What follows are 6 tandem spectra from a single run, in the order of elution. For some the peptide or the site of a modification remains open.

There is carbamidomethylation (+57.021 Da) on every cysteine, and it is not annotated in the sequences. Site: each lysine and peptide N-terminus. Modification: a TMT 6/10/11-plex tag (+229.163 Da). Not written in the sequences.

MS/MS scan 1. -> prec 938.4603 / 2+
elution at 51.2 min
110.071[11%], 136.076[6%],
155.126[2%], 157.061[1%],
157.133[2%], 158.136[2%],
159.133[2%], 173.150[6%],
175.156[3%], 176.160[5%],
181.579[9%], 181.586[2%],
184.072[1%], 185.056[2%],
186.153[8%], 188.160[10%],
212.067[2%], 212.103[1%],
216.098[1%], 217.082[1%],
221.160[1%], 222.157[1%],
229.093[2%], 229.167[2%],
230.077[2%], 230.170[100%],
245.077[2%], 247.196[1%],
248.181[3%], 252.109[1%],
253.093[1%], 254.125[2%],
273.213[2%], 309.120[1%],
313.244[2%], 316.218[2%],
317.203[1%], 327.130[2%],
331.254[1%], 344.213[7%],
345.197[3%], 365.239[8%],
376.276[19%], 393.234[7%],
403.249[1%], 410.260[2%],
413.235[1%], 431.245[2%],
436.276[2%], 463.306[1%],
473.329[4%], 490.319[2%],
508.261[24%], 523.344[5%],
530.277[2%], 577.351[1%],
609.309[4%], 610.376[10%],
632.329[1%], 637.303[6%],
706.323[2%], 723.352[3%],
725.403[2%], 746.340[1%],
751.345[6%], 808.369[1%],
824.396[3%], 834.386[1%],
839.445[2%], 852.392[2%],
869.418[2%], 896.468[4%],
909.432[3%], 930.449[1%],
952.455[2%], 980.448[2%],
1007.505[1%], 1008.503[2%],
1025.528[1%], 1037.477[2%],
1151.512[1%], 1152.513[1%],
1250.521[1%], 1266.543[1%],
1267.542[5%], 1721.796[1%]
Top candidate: YDENTQGNDSFK
Reliability: firm
Not ruled out: -
Share of listed intensity explained: 59% | Bond coverage: 11 of 11 | From protein: Early transcribed membrane protein 10.2 (PF3D7_1033200, Q8IJ76) | Position in protein: 172-183 | Order not fixed by the main ion series: none
Peak labels:
136.076 → immonium Y
230.170 → intact tag
365.239 → a(1)
376.276 → y(1)
393.234 → b(1)
508.261 → b(2)
523.344 → y(2)
609.309 → a(3)
610.376 → y(3)
637.303 → b(3)
723.352 → a(4)
725.403 → y(4)
751.345 → b(4)
824.396 → a(5)
834.386 → b(5)-H2O
839.445 → y(5)
852.392 → b(5)
896.468 → y(6)
952.455 → a(6)
980.448 → b(6)
1007.505 → y(7)-NH3
1037.477 → b(7)
1151.512 → b(8)
1152.513 → b(8) M+1
1266.543 → b(9)

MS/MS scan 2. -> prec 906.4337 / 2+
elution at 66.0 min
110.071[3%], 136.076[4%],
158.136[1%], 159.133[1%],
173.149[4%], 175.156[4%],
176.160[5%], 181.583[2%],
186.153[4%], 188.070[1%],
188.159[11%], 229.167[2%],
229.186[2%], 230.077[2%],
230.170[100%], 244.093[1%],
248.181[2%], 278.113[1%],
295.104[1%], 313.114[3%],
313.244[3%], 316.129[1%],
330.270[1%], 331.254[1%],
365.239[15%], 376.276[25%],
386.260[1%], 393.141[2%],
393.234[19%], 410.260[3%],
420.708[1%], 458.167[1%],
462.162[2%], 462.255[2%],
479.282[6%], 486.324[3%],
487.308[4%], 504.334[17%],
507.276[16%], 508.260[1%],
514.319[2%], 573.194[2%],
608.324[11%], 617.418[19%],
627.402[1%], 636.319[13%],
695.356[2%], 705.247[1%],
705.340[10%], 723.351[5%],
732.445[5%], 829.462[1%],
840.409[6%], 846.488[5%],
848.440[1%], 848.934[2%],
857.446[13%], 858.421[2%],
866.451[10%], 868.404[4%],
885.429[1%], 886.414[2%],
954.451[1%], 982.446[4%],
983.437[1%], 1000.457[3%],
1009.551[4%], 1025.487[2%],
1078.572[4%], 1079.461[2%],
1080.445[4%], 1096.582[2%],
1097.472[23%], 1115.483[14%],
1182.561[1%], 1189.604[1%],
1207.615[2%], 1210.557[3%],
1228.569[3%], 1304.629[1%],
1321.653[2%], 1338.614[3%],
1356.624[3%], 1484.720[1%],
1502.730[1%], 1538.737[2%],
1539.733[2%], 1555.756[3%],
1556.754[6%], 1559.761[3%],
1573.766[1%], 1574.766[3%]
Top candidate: YNES(ph)YNDIQK
Reliability: firm
Not ruled out: -
Share of listed intensity explained: 68% | Bond coverage: 9 of 9 | From protein: Pre-mRNA-splicing regulator, putative (PF3D7_1230800, Q8I5B2) | Position in protein: 231-240 | Order not fixed by the main ion series: none
Peak labels:
136.076 → immonium Y
230.077 → internal ND
230.170 → intact tag
244.093 → internal NE
278.113 → internal YN
365.239 → a(1)
376.276 → y(1)
393.141 → internal YND
393.234 → b(1)
479.282 → a(2)
486.324 → y(2)-H2O
487.308 → y(2)-NH3
504.334 → y(2)
507.276 → b(2)
608.324 → a(3)
617.418 → y(3)
636.319 → b(3)
705.340 → b(4)-H3PO4
732.445 → y(4)
829.462 → y(5)-NH3
846.488 → y(5)
857.446 → precursor-H3PO4²⁺
868.404 → b(5)-H3PO4
982.446 → b(6)-H3PO4
1009.551 → y(6)
1078.572 → y(7)-H3PO4
1097.472 → b(7)-H3PO4
1207.615 → y(8)-H3PO4
1210.557 → b(8)-H3PO4
1321.653 → y(9)-H3PO4
1338.614 → b(9)-H3PO4

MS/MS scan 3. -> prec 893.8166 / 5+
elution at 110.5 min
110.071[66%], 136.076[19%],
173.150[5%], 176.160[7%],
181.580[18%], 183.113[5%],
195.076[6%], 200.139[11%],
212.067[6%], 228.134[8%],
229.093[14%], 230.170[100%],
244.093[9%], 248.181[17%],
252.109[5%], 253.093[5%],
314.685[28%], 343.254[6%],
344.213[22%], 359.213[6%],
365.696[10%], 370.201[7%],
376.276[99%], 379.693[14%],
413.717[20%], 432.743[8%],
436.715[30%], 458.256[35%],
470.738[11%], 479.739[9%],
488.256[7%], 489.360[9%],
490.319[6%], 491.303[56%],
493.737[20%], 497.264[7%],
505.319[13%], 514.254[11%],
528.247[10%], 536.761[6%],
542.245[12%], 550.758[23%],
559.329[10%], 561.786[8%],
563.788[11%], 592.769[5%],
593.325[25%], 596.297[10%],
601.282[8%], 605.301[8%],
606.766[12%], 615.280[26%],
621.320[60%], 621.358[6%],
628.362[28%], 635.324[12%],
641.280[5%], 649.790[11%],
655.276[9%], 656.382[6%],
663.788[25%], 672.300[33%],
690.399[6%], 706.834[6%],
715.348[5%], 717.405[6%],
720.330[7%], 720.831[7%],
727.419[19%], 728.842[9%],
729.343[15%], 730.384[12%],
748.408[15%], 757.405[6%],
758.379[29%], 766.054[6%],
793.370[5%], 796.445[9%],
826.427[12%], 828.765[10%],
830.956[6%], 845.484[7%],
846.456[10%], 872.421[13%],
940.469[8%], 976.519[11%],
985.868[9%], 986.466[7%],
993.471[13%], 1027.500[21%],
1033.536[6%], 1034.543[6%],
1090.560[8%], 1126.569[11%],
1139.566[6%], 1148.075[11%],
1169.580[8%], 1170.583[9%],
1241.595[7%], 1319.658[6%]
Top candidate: NNYHNNNENIQM(ox)NNINDEVIRDVLDVSNS(ph)EHDK
Reliability: firm
Not ruled out: -
Share of listed intensity explained: 70% | Bond coverage: 14 of 32 | From protein: AP2 domain transcription factor AP2-O, putative (PF3D7_1143100, Q8IHT5) | Position in protein: 143-175 | Order not fixed by the main ion series: Q11-S29
Peak labels:
110.071 → immonium H
136.076 → immonium Y
200.139 → internal NI-CO
228.134 → internal NI
229.093 → internal NN
230.170 → intact tag
244.093 → internal NE
252.109 → internal HN
253.093 → internal HD
314.685 → y(3)²⁺
344.213 → b(1)
370.201 → y(4)-H2O²⁺
376.276 → y(1)
379.693 → b(4)²⁺
413.717 → y(5)-H3PO4²⁺
436.715 → b(5)²⁺
458.256 → b(2)
470.738 → y(6)-H3PO4²⁺
491.303 → y(2)
493.737 → b(6)²⁺
514.254 → y(7)-H3PO4²⁺
542.245 → b(7)-NH3²⁺
550.758 → b(7)²⁺
563.788 → y(8)-H3PO4²⁺
593.325 → a(3)
606.766 → b(8)-NH3²⁺
615.280 → b(8)²⁺
621.320 → b(3)
628.362 → y(3)
663.788 → b(9)-NH3²⁺
672.300 → b(9)²⁺
720.330 → b(10)-NH3²⁺
720.831 → b(10)-NH3²⁺ M+1
728.842 → b(10)²⁺
729.343 → b(10)²⁺ M+1
730.384 → a(4)
757.405 → y(4)
758.379 → b(4)
826.427 → y(5)-H3PO4
872.421 → b(5)
940.469 → y(6)-H3PO4
986.466 → b(6)
1027.500 → y(7)-H3PO4
1033.536 → y(16)-H3PO4²⁺
1126.569 → y(8)-H3PO4
1148.075 → y(18)-H3PO4²⁺
1241.595 → y(9)-H3PO4

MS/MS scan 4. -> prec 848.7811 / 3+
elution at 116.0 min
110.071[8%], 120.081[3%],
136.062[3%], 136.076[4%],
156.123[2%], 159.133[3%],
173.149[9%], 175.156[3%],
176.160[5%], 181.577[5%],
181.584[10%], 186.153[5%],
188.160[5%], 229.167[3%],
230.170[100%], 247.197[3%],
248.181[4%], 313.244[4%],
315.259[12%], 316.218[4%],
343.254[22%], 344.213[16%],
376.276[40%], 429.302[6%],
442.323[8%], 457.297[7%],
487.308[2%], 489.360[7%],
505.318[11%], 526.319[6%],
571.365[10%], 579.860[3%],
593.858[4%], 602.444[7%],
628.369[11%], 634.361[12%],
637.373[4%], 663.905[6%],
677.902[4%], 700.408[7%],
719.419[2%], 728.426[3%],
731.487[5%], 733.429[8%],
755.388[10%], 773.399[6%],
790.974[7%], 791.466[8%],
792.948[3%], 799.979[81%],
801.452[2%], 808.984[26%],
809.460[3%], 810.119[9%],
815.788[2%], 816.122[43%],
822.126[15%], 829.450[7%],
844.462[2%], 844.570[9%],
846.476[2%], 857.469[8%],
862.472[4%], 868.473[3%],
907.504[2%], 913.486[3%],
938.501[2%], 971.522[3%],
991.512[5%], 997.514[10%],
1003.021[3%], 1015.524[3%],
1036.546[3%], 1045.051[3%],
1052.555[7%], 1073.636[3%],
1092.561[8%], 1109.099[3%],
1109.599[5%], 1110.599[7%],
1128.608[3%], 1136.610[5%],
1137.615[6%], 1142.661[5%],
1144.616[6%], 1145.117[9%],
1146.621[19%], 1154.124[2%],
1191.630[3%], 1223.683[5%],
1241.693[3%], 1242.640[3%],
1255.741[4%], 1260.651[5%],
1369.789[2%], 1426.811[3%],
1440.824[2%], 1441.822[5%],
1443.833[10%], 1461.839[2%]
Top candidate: IVEEEKS(ph)VTEEVEEK
Reliability: firm
Not ruled out: -
Share of listed intensity explained: 45% | Bond coverage: 14 of 14 | From protein: Antigen 332, DBL-like protein (PF3D7_1149000, Q8IHN4) | Position in protein: 3249-3263 | Order not fixed by the main ion series: none
Peak labels:
230.170 → intact tag
315.259 → a(1)
343.254 → b(1)
376.276 → y(1)
442.323 → b(2)
487.308 → y(2)-H2O
505.318 → y(2)
571.365 → b(3)
593.858 → b(6)²⁺
628.369 → b(7)-H3PO4²⁺
634.361 → y(3)
677.902 → b(8)-H3PO4²⁺
700.408 → b(4)
728.426 → b(9)-H3PO4²⁺
733.429 → y(4)
792.948 → b(10)-H3PO4²⁺
801.452 → a(5)
809.460 → y(10)-H3PO4²⁺
816.122 → precursor-H3PO4³⁺
829.450 → b(5)
844.462 → y(5)-H2O
857.469 → b(11)-H3PO4²⁺
862.472 → y(5)
938.501 → y(12)-H3PO4²⁺
971.522 → b(13)-H3PO4²⁺
991.512 → y(6)
1003.021 → y(13)-H3PO4²⁺
1052.555 → y(14)-H3PO4²⁺
1092.561 → y(7)
1191.630 → y(8)
1255.741 → b(7)-H3PO4
1260.651 → y(9)-H3PO4

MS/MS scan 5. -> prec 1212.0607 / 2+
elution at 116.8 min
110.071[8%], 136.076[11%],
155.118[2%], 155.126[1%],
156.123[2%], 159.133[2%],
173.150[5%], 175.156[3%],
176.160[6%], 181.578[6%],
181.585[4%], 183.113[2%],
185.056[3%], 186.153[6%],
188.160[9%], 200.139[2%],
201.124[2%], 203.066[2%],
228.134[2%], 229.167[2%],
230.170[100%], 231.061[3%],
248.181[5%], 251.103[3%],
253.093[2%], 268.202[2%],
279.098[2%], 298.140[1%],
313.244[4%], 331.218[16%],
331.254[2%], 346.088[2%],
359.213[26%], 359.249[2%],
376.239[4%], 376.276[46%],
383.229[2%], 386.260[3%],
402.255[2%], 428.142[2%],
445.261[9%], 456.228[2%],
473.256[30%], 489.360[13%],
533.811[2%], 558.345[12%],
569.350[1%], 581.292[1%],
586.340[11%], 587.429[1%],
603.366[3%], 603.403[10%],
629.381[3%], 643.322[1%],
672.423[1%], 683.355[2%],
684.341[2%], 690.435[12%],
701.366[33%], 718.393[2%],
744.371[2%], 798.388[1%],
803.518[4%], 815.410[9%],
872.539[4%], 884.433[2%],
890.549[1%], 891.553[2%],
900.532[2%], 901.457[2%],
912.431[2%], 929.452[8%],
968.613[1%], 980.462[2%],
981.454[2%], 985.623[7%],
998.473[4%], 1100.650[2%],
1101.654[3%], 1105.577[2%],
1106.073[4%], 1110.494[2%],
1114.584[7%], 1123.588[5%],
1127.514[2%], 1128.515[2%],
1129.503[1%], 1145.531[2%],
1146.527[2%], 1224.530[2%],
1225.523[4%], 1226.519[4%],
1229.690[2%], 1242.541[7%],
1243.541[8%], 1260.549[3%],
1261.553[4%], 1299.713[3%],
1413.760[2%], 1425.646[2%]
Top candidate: ENLDNNS(ph)EDIS(ph)LSNIK
Reliability: firm
Not ruled out: -
Share of listed intensity explained: 69% | Bond coverage: 11 of 15 | From protein: SWIB/MDM2 domain-containing protein (PF3D7_0611400, C6KSV9) | Position in protein: 449-464 | Order not fixed by the main ion series: S7-S11
Peak labels:
183.113 → internal LS-H2O
200.139 → internal NL-CO
201.124 → internal LS
228.134 → internal NL
230.170 → intact tag
331.218 → a(1)
359.213 → b(1)
359.249 → y(1)-NH3
376.276 → y(1)
445.261 → a(2)
456.228 → b(2)-NH3
473.256 → b(2)
489.360 → y(2)
558.345 → a(3)
586.340 → b(3)
603.403 → y(3)
672.423 → y(4)-H2O
683.355 → b(4)-H2O
684.341 → b(4)-NH3
690.435 → y(4)
701.366 → b(4)
798.388 → b(5)-NH3
803.518 → y(5)
815.410 → b(5)
872.539 → y(6)-H3PO4
901.457 → a(6)
912.431 → b(6)-NH3
929.452 → b(6)
985.623 → y(7)-H3PO4
998.473 → b(7)-H3PO4
1100.650 → y(8)-H3PO4
1101.654 → y(8)-H3PO4 M+1
1127.514 → b(8)-H3PO4
1128.515 → b(8)-H3PO4 M+1
1229.690 → y(9)-H3PO4
1242.541 → b(9)-H3PO4
1243.541 → b(9)-H3PO4 M+1

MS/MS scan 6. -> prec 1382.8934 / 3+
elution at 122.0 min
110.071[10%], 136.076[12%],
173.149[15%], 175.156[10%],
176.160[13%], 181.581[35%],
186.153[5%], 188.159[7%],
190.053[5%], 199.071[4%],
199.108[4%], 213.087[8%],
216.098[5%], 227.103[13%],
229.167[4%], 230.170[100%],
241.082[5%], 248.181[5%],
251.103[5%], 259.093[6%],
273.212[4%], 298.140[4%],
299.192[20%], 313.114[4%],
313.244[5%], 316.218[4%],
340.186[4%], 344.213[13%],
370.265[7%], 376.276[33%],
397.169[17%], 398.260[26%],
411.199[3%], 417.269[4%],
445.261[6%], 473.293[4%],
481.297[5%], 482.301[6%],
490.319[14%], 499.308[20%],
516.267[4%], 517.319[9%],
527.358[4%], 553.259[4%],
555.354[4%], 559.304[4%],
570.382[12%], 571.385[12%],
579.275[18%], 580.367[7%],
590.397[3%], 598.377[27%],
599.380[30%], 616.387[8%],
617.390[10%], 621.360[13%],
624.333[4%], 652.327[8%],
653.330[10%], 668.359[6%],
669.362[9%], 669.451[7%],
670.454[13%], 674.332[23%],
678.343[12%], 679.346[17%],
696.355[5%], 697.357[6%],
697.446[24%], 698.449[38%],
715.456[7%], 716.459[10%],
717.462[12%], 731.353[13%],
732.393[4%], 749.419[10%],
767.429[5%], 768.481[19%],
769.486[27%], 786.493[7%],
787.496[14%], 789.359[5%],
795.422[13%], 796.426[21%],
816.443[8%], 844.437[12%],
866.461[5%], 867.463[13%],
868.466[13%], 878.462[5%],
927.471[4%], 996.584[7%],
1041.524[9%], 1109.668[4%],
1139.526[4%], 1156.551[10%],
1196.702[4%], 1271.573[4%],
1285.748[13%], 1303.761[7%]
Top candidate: NTNDGLM(ox)NDDMNSQYDS(ph)ENS(ph)NLIDYEQMNK
Reliability: speculative
Not ruled out: NTNDGLM(ox)NDDMNS(ph)QYDS(ph)ENSNLIDYEQMNK (speculative); NTNDGLM(ox)NDDMNS(ph)QYDSENS(ph)NLIDYEQMNK (speculative); NTNDGLM(ox)NDDMNSQY(ph)DSENS(ph)NLIDYEQMNK (speculative)
The fragments leave the site open.
Peak labels under the best match:
136.076 → immonium Y
230.170 → intact tag
316.218 → a(1)
344.213 → b(1)
376.276 → y(1)
417.269 → a(2)
445.261 → b(2)
473.293 → y(2)-NH3
490.319 → y(2)
559.304 → b(3)
621.360 → y(3)
674.332 → b(4)
731.353 → b(5)
732.393 → y(4)-NH3
749.419 → y(4)
816.443 → a(6)
844.437 → b(6)
878.462 → y(5)
927.471 → b(7)-CH4SO
1041.524 → y(6)
1139.526 → y(7)-NH3
1156.551 → y(7)
1271.573 → b(10)-CH4SO

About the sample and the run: Sample source (organism): Plasmodium falciparum 3D7. The sample: strain: 3D7 DiCre PP7-HA:loxP; material: schizonts (saponin-lysed parasite pellet); medium: RPMI 1640 with Albumax II in human erythrocytes; extract: SMOAC phosphopeptide enrichment, basic reversed-phase fractionation; tmt channels: vehicle (DMSO) vs rapamycin-induced PP7 disruption, 5 each; fraction: fraction 4. Digestion was done with trypsin. How were the spectra acquired? On Orbitrap Eclipse, using HCD.